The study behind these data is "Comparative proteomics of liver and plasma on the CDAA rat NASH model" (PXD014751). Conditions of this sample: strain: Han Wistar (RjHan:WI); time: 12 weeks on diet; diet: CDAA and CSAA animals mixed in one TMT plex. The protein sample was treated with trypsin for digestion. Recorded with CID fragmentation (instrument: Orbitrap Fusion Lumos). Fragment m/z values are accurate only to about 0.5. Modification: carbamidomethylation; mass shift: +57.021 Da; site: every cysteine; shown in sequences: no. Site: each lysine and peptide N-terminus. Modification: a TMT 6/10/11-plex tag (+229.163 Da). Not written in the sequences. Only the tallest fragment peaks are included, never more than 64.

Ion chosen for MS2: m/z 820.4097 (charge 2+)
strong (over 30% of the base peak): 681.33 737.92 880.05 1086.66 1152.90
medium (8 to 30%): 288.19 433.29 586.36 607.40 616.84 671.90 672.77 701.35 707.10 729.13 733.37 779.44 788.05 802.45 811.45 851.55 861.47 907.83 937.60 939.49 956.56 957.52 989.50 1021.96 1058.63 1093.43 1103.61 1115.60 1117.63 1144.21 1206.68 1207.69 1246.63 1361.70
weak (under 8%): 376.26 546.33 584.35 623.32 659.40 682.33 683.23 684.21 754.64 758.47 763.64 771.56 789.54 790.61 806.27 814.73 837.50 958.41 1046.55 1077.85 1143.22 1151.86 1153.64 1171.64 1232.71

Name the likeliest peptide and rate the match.
IQDFQQNEELF
Certainty: very strong

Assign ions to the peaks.
989.50: b6; 811.45: p-H2O^2+; 1361.70: b9; 861.47: b5; 586.36: b3; 733.37: b4; 1103.61: b7; 779.44: y6; 1232.71: b8

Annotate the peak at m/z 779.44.
m/z: 779.44 | Ion: y6 | Description: the last 6 residues (QNEELF), charge 1+

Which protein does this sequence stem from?
Phytanoyl-CoA dioxygenase, peroxisomal (Phyh, P57093), residues 121 to 131.

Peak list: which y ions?
y6.

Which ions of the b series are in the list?
b3, b4, b5, b6, b7, b8 and b9.